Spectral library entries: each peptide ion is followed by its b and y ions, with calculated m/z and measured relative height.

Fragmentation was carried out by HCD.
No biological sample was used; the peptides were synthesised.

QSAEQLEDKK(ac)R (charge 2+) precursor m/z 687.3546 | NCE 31
175.119 36 y1
216.098 23 b2
287.135 7 b3
345.224 24 y2
416.178 21 b4
473.319 74 y3
479.769 19 y7++
544.291 21 y8++
579.809 39 y9++
588.346 55 y4
623.325 37 y10++
717.389 99 y5
830.473 100 y6
958.532 67 y7
1087.574 55 y8
1158.611 58 y9
1245.643 16 y10

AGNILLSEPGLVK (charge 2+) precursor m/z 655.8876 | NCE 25
129.066 2 b2
147.113 6 y1
243.109 64 b3
246.181 8 y2
356.193 61 b4
469.277 43 b5
513.340 41 y5
534.837 2 y10++
582.361 21 b6
642.382 20 y6
669.393 4 b7
729.414 89 y7
798.436 3 b8
842.498 100 y8
955.582 93 y9
1065.594 2 b11
1068.666 7 y10
1164.662 1 b12

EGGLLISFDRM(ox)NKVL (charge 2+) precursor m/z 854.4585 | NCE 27
231.170 3 y2
244.093 11 b3
357.177 25 b4
359.265 4 y3
470.261 39 b5
473.308 1 y4
563.290 2 y9++
583.345 14 b6
619.832 5 y10++
620.344 2 y5
670.377 3 b7
675.330 1 b12++
676.374 9 y11++
732.916 2 y12++
739.377 24 b13++
761.427 4 y13++
776.445 11 y6
788.911 100 b14++
789.937 7 y14++
891.472 5 y7
932.472 4 b9
1038.540 7 y8
1088.573 2 b10
1125.572 35 y9
1235.609 2 b11
1238.656 18 y10
1349.652 3 b12
1351.740 7 y11

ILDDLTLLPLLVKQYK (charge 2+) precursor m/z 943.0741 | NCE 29
147.113 2 y1
227.175 8 b2
310.176 4 y2
342.202 5 b3
438.235 4 y3
457.229 21 b4
494.813 2 y8++
566.330 14 y4
570.313 7 b5
658.421 2 y11++
665.398 7 y5
671.361 18 b6
714.963 3 y12++
772.477 4 y13++
778.482 5 y6
784.445 17 b7
829.990 8 y14++
886.532 6 y15++
891.566 3 y7
897.529 6 b8
988.619 100 y8
1101.703 36 y9
1214.787 20 y10
1315.835 30 y11
1428.919 5 y12
1543.946 3 y13
1658.973 7 y14